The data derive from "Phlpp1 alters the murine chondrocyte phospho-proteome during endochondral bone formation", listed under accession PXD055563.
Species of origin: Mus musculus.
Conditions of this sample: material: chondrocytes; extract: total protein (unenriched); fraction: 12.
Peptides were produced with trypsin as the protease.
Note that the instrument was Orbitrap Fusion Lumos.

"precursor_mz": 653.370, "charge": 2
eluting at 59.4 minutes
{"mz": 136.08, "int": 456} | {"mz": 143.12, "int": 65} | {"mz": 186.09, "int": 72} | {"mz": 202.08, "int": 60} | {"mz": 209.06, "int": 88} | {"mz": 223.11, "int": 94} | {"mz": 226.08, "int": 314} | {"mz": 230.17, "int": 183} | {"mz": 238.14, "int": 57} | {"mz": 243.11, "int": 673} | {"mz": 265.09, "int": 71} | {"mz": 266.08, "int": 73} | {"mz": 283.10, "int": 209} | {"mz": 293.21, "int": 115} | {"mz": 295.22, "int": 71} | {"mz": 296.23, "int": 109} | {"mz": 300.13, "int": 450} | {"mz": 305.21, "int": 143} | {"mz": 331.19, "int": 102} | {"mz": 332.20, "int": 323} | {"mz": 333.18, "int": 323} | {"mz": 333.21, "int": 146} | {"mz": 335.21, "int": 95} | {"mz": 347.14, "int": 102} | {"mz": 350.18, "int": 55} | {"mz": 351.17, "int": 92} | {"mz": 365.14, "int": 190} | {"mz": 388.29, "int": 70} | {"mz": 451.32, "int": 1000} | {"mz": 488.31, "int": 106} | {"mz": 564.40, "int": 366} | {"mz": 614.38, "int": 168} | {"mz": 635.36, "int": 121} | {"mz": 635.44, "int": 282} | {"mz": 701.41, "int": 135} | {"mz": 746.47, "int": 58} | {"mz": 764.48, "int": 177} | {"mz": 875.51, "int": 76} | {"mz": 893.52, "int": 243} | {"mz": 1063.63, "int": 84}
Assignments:
- y(1), 451.32
- y(2), 564.40
- y(3), 635.44
- y(4), 764.48
- y(5), 893.52
- y(7), 1063.63
- b(2), 243.11
- b(3), 300.13
- y(4)-H2O, 746.47
- y(5)-H2O, 875.51
- b(2)-NH3, 226.08
- b(3)-NH3, 283.10
- internal QG, 186.09
- cleaved tag, 305.21
Sequence: NQGIEEALK[TMTpro] (prob. 0.99)
Modified residues: a TMTpro tag on K9
Calculated mass: 1304.7261 Da
Share of listed intensity explained: 54%
Observed mass: 1304.725 Da